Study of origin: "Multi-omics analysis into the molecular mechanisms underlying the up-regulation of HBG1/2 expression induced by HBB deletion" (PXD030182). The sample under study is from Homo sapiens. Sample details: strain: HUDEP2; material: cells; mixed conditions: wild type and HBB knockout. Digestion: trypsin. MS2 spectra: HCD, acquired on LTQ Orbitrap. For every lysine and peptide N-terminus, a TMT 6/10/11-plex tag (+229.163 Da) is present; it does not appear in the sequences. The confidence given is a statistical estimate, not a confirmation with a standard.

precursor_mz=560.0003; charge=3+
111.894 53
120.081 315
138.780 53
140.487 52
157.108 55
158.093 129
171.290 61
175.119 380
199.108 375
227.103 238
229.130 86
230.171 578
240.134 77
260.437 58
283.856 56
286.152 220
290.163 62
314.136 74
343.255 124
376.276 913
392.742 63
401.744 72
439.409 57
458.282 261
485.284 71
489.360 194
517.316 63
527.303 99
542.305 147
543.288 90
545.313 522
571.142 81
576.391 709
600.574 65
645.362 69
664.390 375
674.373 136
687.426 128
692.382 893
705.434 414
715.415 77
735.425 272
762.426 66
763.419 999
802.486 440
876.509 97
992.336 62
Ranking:
* LDSFAIPESLK - 99%
Precursor mass error: +2.1 ppm | Share of listed intensity explained: 80% | Bond coverage: 10 of 10 | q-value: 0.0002 | Order taken from the database: none
Fragment ions: y1 = 376.276, y2 = 489.360, y3 = 576.391, y4 = 705.434, y5 = 802.486, y5++ = 401.744, b1 = 343.255, b2 = 458.282, b3 = 545.313, b4 = 692.382, b5 = 763.419, b6 = 876.509, y4-H2O = 687.426, y5-H2O++ = 392.742, b3-H2O = 527.303, b4-H2O = 674.373, a3 = 517.316, a4 = 664.390, a5 = 735.425, internal PE-CO = 199.108, internal PE = 227.103, internal PES = 314.136, imm. F = 120.081, tag ion = 230.171